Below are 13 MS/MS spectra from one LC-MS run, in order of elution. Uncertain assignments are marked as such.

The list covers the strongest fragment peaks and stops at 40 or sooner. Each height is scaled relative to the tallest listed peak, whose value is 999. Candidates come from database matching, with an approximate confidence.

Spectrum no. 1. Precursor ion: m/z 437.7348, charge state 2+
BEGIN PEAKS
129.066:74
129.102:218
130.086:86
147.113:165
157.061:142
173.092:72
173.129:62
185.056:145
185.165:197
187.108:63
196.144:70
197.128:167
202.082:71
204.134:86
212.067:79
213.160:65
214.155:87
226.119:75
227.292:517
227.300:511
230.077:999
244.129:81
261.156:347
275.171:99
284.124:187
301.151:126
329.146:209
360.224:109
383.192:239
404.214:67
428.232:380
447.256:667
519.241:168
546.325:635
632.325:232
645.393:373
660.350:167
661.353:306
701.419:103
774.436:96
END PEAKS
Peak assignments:
147.11	y1
261.16	y2
360.22	y3
447.26	y4
546.33	y5
645.39	y6
230.08	b2
329.15	b3
129.10	y1-H2O
130.09	y1-NH3
244.13	y2-NH3
212.07	b2-H2O
202.08	a2
301.15	a3
187.11	int. VS
Best hit: N[Deamidated]NVVSVNK, probability 0.55; else NN[Deamidated]VVSVNK, probability 0.40
The fragments leave the site open.

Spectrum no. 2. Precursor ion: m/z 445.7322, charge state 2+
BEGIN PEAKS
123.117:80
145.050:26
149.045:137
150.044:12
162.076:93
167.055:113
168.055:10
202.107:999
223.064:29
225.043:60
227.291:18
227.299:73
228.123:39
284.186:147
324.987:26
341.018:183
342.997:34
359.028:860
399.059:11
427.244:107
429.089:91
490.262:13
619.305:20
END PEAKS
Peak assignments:
490.26	y4
619.31	y5
Best hit: TGLELSRD, probability 0.75

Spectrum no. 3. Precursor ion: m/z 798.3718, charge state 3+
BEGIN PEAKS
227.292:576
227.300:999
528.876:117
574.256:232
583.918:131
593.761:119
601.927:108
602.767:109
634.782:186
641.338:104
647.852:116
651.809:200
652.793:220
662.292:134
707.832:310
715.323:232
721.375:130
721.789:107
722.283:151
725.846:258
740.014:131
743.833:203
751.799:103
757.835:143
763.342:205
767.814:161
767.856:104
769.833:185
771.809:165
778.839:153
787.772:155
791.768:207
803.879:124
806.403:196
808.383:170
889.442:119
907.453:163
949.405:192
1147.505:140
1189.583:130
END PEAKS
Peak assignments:
662.29	y6
763.34	y7
949.41	y9
1147.51	y11
574.26	y11²⁺
602.77	y12²⁺
715.32	y14²⁺
743.83	y15²⁺
808.38	b9
907.45	b10
1189.58	b13
593.76	y12-H2O²⁺
889.44	b10-H2O
Best hit: TGPP[Oxidation]GP[Oxidation]P[Oxidation]GVVGPQGPTGETGPM[Oxidation]GER, probability 0.15; else TGP[Oxidation]P[Oxidation]GPP[Oxidation]GVVGPQGPTGETGPM[Oxidation]GER, probability 0.15
The fragments leave the site open.

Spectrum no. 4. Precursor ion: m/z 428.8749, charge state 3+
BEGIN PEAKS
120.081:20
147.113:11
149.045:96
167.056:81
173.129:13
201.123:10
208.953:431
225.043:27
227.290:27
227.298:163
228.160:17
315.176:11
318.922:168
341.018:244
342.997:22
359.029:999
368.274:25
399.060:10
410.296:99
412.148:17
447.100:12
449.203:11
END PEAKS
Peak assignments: no assignments
Best hit: none found

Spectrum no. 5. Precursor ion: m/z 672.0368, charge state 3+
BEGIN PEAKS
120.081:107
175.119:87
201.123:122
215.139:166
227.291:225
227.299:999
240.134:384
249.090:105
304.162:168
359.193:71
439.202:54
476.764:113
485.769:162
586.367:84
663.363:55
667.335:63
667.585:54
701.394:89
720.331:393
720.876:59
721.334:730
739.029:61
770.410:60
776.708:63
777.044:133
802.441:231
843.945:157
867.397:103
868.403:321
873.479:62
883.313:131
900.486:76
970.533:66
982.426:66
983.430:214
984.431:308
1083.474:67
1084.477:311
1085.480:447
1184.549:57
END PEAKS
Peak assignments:
663.36	y12²⁺
720.88	y13²⁺
770.41	y14²⁺
843.95	y15²⁺
900.49	y16²⁺
215.14	b2
120.08	imm. F
Best hit: LTLFVN[Deamidated]GQPRPLESSQVK, probability 0.90

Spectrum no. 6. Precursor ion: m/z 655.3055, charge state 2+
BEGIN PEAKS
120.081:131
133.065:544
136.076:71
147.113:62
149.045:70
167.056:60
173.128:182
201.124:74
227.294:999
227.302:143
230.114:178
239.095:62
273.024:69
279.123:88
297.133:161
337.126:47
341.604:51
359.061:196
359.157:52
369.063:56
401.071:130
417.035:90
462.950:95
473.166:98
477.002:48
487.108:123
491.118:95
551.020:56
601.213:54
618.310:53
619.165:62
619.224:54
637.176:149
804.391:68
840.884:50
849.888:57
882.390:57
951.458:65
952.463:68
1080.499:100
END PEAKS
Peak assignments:
147.11	y1
618.31	y5
804.39	y6
951.46	y7
1080.50	y8
230.11	b2
359.16	b3
120.08	imm. F
952.46	y7+i
Best hit: TQEFWDNLEK, probability 0.85

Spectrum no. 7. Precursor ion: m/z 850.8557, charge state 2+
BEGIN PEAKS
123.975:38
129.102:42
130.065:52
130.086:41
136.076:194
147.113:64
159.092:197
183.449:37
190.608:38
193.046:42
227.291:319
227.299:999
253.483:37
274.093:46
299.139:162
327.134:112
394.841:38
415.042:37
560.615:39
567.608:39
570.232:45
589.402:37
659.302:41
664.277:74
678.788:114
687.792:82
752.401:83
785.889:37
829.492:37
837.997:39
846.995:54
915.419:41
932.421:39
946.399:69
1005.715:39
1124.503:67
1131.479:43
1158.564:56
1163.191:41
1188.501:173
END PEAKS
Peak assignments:
147.11	y1
946.40	y7
1131.48	y9
1188.50	y10
687.79	y11²⁺
327.13	b2
570.23	b4
129.10	y1-H2O
130.09	y1-NH3
664.28	y5-H2O
678.79	y11-H2O²⁺
299.14	a2
136.08	imm. Y
159.09	imm. W
Best hit: YYWGGQYTWDM[Dioxidation]AK, probability 0.20; else YYWGGQYTW[Dioxidation]DMAK, probability 0.15
The fragments leave the site open.

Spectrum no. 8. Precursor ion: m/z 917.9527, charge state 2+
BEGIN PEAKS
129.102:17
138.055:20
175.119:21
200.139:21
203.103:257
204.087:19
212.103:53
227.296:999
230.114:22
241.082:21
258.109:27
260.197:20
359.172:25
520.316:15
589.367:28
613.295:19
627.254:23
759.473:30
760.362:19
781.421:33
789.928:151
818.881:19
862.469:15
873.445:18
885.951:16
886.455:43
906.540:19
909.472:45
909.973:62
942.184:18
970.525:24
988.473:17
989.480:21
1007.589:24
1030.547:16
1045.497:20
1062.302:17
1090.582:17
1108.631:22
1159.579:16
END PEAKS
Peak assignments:
260.20	y2
520.32	y4
862.47	y7
1090.58	y9
212.10	b2
359.17	b3
129.10	y1-H2O
627.25	b6-NH3
885.95	precursor-CH4SO²⁺
Best hit: PNFNGNTLDNDIM[Oxidation]LIK, probability 0.90

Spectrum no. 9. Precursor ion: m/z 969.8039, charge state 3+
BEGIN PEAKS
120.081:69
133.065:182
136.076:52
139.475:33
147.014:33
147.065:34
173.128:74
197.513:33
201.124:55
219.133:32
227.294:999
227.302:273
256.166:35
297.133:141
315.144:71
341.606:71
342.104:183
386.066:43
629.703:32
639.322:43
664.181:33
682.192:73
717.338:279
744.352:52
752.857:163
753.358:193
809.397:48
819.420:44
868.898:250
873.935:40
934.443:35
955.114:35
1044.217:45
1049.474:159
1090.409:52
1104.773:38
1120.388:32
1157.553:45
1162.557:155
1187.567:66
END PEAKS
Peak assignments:
219.13	y2
819.42	y7
934.44	y8
1049.47	y9
1162.56	y10
256.17	b3
1157.55	b11
717.34	b13²⁺
752.86	b14²⁺
809.40	b15²⁺
1187.57	b21²⁺
201.12	y2-H2O
120.08	imm. F
136.08	imm. Y
753.36	b14²⁺+i
Best hit: VGVVQYSHEGTFEAIQLDDERIDSLS, probability 0.90

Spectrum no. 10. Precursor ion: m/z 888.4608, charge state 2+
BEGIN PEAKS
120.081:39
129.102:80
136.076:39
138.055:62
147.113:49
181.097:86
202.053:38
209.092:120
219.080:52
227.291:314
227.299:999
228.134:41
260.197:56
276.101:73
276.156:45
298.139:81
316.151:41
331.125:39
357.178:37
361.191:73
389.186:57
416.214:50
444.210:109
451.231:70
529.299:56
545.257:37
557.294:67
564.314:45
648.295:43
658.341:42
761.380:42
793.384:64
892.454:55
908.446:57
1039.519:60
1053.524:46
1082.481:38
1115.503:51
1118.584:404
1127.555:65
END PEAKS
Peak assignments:
648.30	y5
761.38	y6
908.45	y7
1118.58	y9
316.15	b3
444.21	b5
557.29	b6
658.34	b7
298.14	b3-H2O
416.21	a5
529.30	a6
331.13	int. SDAG
357.18	int. DAGI
120.08	imm. F
Best hit: LSDAGITPLFLTRQED, probability 0.90

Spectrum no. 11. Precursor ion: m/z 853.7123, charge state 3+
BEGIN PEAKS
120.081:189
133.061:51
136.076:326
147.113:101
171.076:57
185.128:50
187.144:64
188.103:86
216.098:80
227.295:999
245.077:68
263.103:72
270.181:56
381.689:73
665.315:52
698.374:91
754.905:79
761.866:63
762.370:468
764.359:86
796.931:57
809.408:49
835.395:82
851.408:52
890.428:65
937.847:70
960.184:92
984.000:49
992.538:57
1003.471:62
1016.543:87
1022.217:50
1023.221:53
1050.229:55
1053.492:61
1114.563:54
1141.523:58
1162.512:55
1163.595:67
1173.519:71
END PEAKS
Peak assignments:
147.11	y1
665.32	y5
762.37	y6
381.69	y6²⁺
890.43	y7
1053.49	y8
216.10	b2
698.37	y6-CH4SO
764.36	b8-H2O
835.40	b9-H2O
188.10	a2
120.08	imm. F
136.08	imm. Y
Best hit: NTPSGPVEAFDFDEYQPEM[Oxidation]LEK, probability 0.85

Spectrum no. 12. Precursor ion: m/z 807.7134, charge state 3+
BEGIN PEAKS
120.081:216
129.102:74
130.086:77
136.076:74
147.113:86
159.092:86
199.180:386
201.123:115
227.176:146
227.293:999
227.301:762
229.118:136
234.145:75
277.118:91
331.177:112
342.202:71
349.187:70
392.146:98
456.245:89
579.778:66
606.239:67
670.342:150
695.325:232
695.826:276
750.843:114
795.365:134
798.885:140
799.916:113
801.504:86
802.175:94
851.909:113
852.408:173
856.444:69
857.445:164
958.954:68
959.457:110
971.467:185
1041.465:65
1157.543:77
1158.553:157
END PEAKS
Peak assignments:
147.11	y1
349.19	y2
695.33	y12²⁺
795.37	y14²⁺
851.91	y15²⁺
958.95	y17²⁺
229.12	b2
129.10	y1-H2O
130.09	y1-NH3
331.18	y2-H2O
750.84	y13-H2O²⁺
201.12	a2
392.15	int. DFE
120.08	imm. F
159.09	imm. W
695.83	y12²⁺+i
852.41	y15²⁺+i
959.46	y17²⁺+i
Best hit: IDFEDVIAEPEGTHSFDGIW[Oxidation]K, probability 0.40

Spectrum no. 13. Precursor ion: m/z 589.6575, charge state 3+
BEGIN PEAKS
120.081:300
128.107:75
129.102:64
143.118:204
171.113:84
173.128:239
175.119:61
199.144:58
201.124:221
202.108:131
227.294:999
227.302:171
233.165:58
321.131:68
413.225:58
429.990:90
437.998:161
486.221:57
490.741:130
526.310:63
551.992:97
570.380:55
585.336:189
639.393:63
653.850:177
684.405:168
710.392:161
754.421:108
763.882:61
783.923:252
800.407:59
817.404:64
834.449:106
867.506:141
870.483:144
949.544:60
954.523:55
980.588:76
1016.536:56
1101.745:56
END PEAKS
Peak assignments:
175.12	y1
585.34	y5
684.41	y6
870.48	y7
653.85	y11²⁺
710.39	y12²⁺
783.92	y13²⁺
834.45	y14²⁺
201.12	b2
173.13	a2
120.08	imm. F
Best hit: VTFLGLQ[Deamidated]HWVPELAR, probability 0.95

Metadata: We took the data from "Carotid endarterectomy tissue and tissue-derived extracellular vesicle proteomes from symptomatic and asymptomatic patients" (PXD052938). Organism of origin: Homo sapiens. The proteins underwent trypsin digestion. The spectra come from Orbitrap Exploris 480, and fragmentation was by HCD.